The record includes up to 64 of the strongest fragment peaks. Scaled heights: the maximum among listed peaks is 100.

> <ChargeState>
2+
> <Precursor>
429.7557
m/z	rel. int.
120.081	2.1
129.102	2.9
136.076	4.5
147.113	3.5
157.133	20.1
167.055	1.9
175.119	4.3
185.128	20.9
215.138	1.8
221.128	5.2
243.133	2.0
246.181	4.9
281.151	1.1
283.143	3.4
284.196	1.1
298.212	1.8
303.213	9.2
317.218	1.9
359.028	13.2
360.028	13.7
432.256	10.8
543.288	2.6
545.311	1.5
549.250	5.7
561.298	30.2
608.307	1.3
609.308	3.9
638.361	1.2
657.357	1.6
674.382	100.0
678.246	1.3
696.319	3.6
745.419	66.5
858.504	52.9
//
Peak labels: 175.119 y1; 303.213 y2; 432.256 y3; 561.298 y4; 281.151 y4^2; 674.382 y5; 745.419 y6; 185.128 b2; 298.212 b3; 543.288 y4-H2O; 657.357 y5-NH3; 157.133 a2; 858.504 p; 215.138 LE-CO internal; 243.133 LE internal
Top candidate: LALEEKR
ID confidence: high
Elemental formula: C37H67N11O12; Precursor error: -0.3 ppm; Matched intensity: 81%; Bond coverage: 6 of 6; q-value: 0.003; Order not shown by the fragments: none

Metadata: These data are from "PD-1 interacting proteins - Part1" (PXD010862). Sampled organism(s): Mus musculus. Conditions of this sample: material: CD4+ effector T cells; extract: Strep-Tactin affinity purification of PD-1 complexes. Protease: trypsin. MS instrument: Orbitrap Fusion Lumos. The peak lists were processed by MaxQuant, which moves fragments of known charge to their 1+ m/z.